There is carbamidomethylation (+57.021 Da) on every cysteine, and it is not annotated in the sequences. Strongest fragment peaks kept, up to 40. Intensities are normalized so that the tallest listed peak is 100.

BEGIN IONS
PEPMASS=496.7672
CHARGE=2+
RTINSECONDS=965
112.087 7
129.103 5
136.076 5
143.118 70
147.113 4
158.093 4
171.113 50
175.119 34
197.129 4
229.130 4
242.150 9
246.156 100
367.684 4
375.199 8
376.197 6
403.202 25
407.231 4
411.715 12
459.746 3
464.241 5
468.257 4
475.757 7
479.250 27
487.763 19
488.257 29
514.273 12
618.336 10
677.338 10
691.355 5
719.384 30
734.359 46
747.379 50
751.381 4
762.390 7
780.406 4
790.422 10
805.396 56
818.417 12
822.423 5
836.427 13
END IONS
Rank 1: GLAGYREAR
Confidence: 0.99
PTMs: none
Molecular formula: C42H69N15O13
Theoretical neutral mass: 991.5199 Da
Precursor error: -0.1 ppm
Explained intensity: 88%
Bonds covered: 6 of 8
Precursor neutral mass: 991.520 Da
Order taken from the database: G4-R6
Peak assignments: 246.156: y2; 143.118: a2; 805.396: y7-NH3; 747.379: b7; 171.113: b2; 734.359: y6-NH3; 175.119: y1; 719.384: a7; 488.257: parent-NH3(2+); 403.202: y7-NH3(2+); 487.763: parent-H2O(2+); 411.715: y7(2+); 818.417: b8; 514.273: y4-NH3; 618.336: b6; 790.422: a8; 677.338: y5-NH3; 242.150: b3; 375.199: y3; 112.087: imm(R-NH3); 376.197: y6(2+); 822.423: y7; 136.076: imm(Y); 468.257: y8(2+); 367.684: y6-NH3(2+); 158.093: y1-NH3; 229.130: y2-NH3; 751.381: y6; 459.746: y8-NH3(2+)

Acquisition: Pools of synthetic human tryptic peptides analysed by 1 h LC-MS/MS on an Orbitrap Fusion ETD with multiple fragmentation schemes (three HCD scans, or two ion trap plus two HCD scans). Sample conditions: run type: standard. The spectra were recorded with HCD fragmentation. These are synthetic peptides, not a digest.